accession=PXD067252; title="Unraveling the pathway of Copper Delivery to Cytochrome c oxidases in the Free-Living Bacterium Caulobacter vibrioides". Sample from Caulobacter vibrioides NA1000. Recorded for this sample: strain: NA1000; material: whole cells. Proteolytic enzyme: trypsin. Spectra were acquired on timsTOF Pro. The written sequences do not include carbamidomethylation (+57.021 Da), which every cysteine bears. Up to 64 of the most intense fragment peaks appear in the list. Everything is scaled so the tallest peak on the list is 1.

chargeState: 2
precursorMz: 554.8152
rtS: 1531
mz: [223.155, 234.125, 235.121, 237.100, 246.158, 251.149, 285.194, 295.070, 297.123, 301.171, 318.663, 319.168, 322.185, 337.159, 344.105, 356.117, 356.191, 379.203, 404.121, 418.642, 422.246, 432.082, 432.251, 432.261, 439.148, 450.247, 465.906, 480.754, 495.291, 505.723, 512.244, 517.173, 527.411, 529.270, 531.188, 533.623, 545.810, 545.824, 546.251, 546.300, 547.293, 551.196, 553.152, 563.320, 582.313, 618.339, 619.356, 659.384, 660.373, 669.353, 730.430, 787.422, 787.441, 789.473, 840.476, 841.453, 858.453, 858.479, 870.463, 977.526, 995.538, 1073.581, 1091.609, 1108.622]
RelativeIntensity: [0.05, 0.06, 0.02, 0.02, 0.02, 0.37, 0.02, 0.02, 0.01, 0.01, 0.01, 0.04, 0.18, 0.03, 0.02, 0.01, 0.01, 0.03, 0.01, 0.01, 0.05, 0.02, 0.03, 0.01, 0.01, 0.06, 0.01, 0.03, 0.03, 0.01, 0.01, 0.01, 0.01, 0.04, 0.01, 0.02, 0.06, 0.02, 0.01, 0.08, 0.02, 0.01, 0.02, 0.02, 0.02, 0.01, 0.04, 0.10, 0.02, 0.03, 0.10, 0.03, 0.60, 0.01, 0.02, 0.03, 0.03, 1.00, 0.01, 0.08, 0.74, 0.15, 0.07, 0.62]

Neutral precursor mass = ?
1107.616 Da. Working: subtract the proton mass 1.00728 from the m/z, then multiply by 2.

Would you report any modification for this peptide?
No modification to report.

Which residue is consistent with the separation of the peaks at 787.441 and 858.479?
Subtraction gives 71.038, which matches the residue mass of alanine (A) (71.037).

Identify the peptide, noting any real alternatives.
LHAGALNLSGR (99%)

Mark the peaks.
a2 223.155
b2 251.149
y3 319.168
b3 322.185
int(HAGA) 337.159
int(GALN) 356.191
b4 379.203
y4 432.261
b5 450.247
y5-17 529.270
parent-18^2+ 545.810
y5 546.300
b6 563.320
y6 659.384
y7 730.430
y8 787.441
y9-18 840.476
y9-17 841.453
y9 858.479
y10-18 977.526
y10 995.538
parent 1108.622

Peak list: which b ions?
b2, b3, b4, b5 and b6.

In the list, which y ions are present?
y3, y4, y5, y6, y7, y8, y9 and y10.

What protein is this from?
E1-E2 cation pump ATPase fixI (fixI, A0A0H3C6P0), residues 309 to 319.